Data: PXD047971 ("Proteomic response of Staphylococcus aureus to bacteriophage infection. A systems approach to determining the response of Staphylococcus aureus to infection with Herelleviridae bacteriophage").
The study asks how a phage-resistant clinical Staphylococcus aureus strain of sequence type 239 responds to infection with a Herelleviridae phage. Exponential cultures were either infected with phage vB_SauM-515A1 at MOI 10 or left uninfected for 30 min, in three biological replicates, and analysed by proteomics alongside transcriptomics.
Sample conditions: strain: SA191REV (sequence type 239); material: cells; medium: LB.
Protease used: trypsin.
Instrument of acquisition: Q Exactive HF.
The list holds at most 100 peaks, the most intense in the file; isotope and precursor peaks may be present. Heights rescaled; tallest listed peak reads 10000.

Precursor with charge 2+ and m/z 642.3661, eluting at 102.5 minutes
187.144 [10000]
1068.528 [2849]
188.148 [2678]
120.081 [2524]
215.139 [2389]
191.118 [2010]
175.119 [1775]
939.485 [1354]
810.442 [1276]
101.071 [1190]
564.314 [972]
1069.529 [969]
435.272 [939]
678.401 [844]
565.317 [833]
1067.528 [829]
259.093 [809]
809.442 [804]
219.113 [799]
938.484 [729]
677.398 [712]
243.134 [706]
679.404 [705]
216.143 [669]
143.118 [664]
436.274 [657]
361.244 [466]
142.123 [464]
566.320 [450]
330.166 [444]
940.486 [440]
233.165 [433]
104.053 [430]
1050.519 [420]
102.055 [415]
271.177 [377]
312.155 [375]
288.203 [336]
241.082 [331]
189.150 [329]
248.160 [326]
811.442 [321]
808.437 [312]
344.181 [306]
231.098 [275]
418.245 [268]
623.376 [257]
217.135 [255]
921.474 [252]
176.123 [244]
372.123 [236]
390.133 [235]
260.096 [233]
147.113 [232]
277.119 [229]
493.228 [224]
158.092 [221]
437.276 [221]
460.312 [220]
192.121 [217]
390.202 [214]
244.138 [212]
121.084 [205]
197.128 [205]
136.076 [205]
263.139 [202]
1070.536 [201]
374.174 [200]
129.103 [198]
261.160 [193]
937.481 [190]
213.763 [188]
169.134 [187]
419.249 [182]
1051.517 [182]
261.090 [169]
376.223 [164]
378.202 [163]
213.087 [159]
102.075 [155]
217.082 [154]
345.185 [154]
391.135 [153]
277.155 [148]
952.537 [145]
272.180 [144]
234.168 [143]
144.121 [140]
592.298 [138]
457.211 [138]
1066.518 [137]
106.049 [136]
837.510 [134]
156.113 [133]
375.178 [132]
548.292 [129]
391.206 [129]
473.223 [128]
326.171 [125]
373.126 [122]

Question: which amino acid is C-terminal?
Lysine, K.

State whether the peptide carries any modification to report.
None.

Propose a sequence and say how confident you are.
AFLDTIYVLTK
How sure: 99%

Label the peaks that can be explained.
147.113 [y1], 248.160 [y2], 361.244 [y3], 460.312 [y4], 623.376 [y5], 837.510 [y7], 952.537 [y8], 219.113 [b2], 129.103 [y1-H2O], 191.118 [a2], 120.081 [imm F], 136.076 [imm Y], 121.084 [imm F M+1], 192.121 [a2 M+1]

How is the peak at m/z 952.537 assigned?
m/z 952.537 is labelled y8, which refers to the last 8 residues (DTIYVLTK), charge 1+.

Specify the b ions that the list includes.
b2.

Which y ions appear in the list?
y1, y2, y3, y4, y5, y7 and y8.